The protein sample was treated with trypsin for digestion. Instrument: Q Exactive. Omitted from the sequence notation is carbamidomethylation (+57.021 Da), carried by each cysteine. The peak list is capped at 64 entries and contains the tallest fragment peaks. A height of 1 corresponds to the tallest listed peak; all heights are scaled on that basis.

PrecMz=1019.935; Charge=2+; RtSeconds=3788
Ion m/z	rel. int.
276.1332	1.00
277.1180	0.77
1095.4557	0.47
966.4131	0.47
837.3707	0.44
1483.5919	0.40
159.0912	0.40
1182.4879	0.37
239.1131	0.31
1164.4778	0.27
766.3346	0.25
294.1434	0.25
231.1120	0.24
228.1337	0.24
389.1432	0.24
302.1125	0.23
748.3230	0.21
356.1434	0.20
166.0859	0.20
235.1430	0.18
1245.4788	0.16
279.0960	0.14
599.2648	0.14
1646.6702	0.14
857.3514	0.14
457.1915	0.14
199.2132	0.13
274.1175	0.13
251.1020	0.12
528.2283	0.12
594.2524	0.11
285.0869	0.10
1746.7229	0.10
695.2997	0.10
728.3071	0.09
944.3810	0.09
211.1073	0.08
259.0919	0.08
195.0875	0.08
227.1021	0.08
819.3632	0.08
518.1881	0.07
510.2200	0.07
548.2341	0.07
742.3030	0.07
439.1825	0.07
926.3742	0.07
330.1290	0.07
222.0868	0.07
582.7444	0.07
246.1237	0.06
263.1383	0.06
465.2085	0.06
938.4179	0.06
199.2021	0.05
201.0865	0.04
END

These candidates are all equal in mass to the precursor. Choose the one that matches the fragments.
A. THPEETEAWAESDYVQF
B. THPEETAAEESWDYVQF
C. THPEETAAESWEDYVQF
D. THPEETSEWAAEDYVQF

THPEETAAEESWDYVQF, listed as B. b and y ions matched to peaks: 9 for A, 15 for B, 12 for C and 9 for D.

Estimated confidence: confident
Peak identities:
* 159.0912 = immonium W
* 166.0859 = y1+
* 201.0865 = internal-AE
* 227.1021 = internal-PE
* 228.1337 = internal-VQ
* 235.1430 = internal-YV-CO
* 239.1131 = b2+
* 246.1237 = internal-SW-CO
* 251.1020 = internal-DY-CO
* 259.0919 = internal-EE
* 263.1383 = internal-YV
* 274.1175 = internal-SW
* 276.1332 = y2-H2O+
* 277.1180 = y2-NH3+
* 279.0960 = internal-DY
* 294.1434 = y2+
* 302.1125 = internal-WD
* 330.1290 = internal-AEE
* 356.1434 = internal-PEE
* 389.1432 = internal-SWD
* 457.1915 = internal-PEET
* 465.2085 = b4+
* 518.1881 = internal-ESWD
* 528.2283 = internal-PEETA
* 548.2341 = b10++
* 582.7444 = b11-H2O++
* 594.2524 = b5+
* 599.2648 = internal-PEETAA
* 695.2997 = b6+
* 742.3030 = b13++
* 748.3230 = b7-H2O+
* 766.3346 = b7+
* 819.3632 = b8-H2O+
* 837.3707 = b8+
* 938.4179 = a9+
* 966.4131 = b9+
* 1095.4557 = b10+
* 1164.4778 = b11-H2O+
* 1182.4879 = b11+
* 1483.5919 = b13+
* 1646.6702 = b14+